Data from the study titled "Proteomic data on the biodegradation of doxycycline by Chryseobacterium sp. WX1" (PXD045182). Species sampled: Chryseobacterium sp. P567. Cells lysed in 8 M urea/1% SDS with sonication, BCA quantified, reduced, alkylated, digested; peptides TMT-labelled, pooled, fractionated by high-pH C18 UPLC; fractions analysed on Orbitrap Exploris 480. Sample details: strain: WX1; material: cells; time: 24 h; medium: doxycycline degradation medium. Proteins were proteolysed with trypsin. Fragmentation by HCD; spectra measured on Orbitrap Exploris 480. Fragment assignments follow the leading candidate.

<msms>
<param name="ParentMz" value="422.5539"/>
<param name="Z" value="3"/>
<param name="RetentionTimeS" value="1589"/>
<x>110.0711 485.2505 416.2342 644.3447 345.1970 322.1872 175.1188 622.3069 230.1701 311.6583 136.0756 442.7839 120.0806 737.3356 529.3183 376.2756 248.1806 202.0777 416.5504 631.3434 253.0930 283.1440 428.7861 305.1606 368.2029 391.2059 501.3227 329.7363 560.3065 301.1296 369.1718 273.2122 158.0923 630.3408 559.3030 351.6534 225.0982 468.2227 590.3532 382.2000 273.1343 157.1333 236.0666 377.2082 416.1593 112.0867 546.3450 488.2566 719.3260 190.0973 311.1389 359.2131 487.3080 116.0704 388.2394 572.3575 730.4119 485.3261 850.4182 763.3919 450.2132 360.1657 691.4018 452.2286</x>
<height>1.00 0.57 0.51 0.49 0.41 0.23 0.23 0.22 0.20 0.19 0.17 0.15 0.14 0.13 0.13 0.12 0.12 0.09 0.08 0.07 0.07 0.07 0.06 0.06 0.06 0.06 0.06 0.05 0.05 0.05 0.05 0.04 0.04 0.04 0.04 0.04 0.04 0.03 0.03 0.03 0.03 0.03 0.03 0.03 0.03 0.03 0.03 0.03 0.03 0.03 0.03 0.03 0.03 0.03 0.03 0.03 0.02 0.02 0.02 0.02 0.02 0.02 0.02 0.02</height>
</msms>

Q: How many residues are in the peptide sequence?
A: 8 amino acid residues.

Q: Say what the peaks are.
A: y_1 at 175.1188; y_2 at 322.1872; y_3 at 485.2505; y_4 at 622.3069; y_4^2+ at 311.6583; y_5 at 737.3356; y_5^2+ at 369.1718; y_6 at 850.4182; b_1 at 345.1970; b_2 at 416.2342; b_3 at 529.3183; b_4 at 644.3447; b_5^2+ at 391.2059; y_1-17 at 158.0923; y_2-17 at 305.1606; y_3-17 at 468.2227; y_5-18 at 719.3260; y_5-18^2+ at 360.1657; y_7-18^2+ at 452.2286; b_5-18 at 763.3919; b_5-18^2+ at 382.2000; a_2 at 388.2394; a_3 at 501.3227; precursor-18^3+ at 416.5504; int DH-28 at 225.0982; int DH at 253.0930; int HY-28 at 273.1343; int YF-28 at 283.1440; int HY at 301.1296; int YF at 311.1389; int DHY at 416.1593; imm(H) at 110.0711; imm(R-17) at 112.0867; imm(F) at 120.0806; imm(Y) at 136.0756; intact tag at 230.1701

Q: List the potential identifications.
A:
- [+229.1629]-N[+0.9840]AIDHYFR | 99%

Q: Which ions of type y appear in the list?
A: y1, y2, y3, y4, y5 and y6.

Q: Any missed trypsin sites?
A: No.

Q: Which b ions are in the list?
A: b1, b2, b3, b4 and b5.

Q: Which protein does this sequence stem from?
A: Uroporphyrinogen-III synthase (EG352_16210, A0A1Z3W6X5, Chryseobacterium indologenes), residues 65 to 72 (not unique: other genes encoding it, 5).